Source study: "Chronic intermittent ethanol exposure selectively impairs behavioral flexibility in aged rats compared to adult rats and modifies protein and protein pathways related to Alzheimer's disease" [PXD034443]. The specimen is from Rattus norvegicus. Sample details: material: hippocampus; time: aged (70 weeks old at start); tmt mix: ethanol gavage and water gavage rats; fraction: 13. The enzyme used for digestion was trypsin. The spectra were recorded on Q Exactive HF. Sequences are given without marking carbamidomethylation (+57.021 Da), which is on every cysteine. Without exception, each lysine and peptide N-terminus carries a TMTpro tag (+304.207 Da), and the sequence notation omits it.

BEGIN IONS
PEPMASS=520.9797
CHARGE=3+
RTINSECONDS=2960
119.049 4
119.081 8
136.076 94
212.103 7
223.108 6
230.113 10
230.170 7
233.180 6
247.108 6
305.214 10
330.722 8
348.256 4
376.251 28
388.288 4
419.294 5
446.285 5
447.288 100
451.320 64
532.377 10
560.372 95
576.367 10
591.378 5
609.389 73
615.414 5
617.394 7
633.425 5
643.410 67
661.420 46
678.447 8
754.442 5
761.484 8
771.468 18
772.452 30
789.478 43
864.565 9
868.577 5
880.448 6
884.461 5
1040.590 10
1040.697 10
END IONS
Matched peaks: y1 +K (451.320) | y3 +SA (609.389) | y4 +Y (772.452) | b1 +A (376.251) | b2 +A (447.288) | b3 +L (560.372) | b4 +T (661.420) | b5 +Q (789.478) | y3-H2O (591.378) | y4-H2O (754.442) | b4-H2O (643.410) | b5-H2O (771.468) | a1 (348.256) | a2 (419.294) | a3 (532.377) | a4 (633.425) | a5 (761.484) | int(TQ-H2O) (212.103) | int(TQ) (230.113) | immonium Y (136.076) | intact tag (305.214)
Candidates:
1. AALTQYSAK (confidence 99%)
Modified residues: only the fixed ones; Molecular formula: C58[13C]14H119N13[15N]4O20; Share of listed intensity explained: 85%; Bonds covered: 7 of 8